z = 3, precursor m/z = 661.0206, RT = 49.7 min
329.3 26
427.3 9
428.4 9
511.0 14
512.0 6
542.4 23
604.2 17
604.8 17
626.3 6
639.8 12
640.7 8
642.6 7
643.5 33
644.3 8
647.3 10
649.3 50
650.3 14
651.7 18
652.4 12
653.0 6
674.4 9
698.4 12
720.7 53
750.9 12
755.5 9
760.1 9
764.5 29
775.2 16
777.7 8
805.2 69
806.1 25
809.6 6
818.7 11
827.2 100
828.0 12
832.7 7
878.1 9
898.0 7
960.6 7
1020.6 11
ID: TPEIVNIQETTNVNVPGR, very likely
Calculated mass: 1980.0276 Da
Precursor mass error: +6.2 ppm
Bonds covered: 4 of 17
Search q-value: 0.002
Fragment matches: 827.2 b15(2+); 720.7 b13(2+); 329.3 y3; 542.4 y5; 604.8 b11-H2O(2+); 755.5 y7; 428.4 y4; 777.7 b14(2+); 626.3 a6

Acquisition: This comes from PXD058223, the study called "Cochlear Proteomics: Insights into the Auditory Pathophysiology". This sample is of Mus musculus origin. Cochlear proteomes of adult mice with normal hearing and with noise-induced hearing loss (after 130 dB SPL white noise) were compared, with neonatal mice as a third group. The aim was to find proteins and pathways linked to hearing loss and regeneration. Sample conditions: strain: BALB/c; material: cochlea. For digestion, trypsin was used. Instrument and fragmentation method: LTQ Orbitrap Velos, CID. MS2 resolution: low (0.5 m/z tolerance).